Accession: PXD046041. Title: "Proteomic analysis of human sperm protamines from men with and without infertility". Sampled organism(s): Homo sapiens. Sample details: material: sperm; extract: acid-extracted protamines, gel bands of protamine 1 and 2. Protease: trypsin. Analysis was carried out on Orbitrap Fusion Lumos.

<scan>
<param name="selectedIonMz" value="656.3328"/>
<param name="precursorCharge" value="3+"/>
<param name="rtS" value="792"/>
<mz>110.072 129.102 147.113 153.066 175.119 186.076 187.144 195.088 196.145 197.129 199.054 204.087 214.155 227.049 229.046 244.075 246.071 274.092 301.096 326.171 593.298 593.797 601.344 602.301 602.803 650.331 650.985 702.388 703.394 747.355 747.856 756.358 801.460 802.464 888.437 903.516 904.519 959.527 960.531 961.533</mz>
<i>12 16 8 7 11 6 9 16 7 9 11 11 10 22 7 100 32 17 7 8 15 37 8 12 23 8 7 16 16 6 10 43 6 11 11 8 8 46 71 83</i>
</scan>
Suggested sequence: QITIPSQEQ(deam)EHSQKANK (15%) / QITIPSQ(deam)EQEHSQKANK (15%) / QITIPSQEQEHSQKAN(deam)K (15%) / QITIPSQEQEHSQ(deam)KANK (10%)
Localization is not certain.
Fragment matches for the first candidate: y1 147.113; y13^2 756.358; y1-H2O 129.102; y13-H2O^2 747.355; y13-NH3^2 747.856; b3-NH3 326.171; a2 214.155; prec-H2O^3 650.331; Imm-H 110.072